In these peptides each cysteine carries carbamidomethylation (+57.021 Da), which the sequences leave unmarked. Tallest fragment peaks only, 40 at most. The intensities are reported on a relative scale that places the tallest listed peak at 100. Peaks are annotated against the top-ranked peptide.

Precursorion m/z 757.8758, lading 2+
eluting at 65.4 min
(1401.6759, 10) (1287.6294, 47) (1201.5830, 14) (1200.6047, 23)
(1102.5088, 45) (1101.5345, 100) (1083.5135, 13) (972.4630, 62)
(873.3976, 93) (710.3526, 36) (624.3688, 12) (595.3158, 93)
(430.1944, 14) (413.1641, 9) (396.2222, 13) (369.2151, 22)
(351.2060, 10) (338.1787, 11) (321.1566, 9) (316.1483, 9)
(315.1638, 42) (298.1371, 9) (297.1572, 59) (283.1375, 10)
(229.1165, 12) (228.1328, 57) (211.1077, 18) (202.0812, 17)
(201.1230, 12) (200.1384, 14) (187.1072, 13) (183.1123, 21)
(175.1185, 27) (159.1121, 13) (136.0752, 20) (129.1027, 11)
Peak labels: [(175.12, "y1 +R"), (338.18, "y2 +Y"), (595.32, "y5 +GTV"), (710.35, "y6 +D"), (873.40, "y7 +Y"), (972.46, "y8 +V"), (1101.53, "y9 +E"), (1200.60, "y10 +V"), (1287.63, "y11 +S"), (1401.68, "y12 +N"), (228.13, "b2 +IN"), (315.16, "b3 +S"), (321.16, "y2-NH3"), (1083.51, "y9-H2O"), (211.11, "b2-NH3"), (297.16, "b3-H2O"), (298.14, "b3-NH3"), (396.22, "b4-H2O"), (200.14, "a2"), (159.11, "int. SV-CO"), (183.11, "int. TV-H2O"), (187.11, "int. SV"), (201.12, "int. TV"), (202.08, "int. NS"), (229.12, "int. VE"), (316.15, "int. SVE"), (430.19, "int. NSVE"), (136.08, "immonium Y")]
Leading candidate: INSVEVYDGTVYR, near certain, 99%
Modified residues: none
Calculated monoisotopic mass: 1513.7413 Da
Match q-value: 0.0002
Neutral mass: 1513.737 Da

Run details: Sample origin: Rattus norvegicus. Recorded for this sample: material: neonatal cardiomyocyte and sympathetic neuron co-culture cells; treatment: co-culture with sympathetic stellate neurons. Enzyme: trypsin. Note that the instrument was Q Exactive.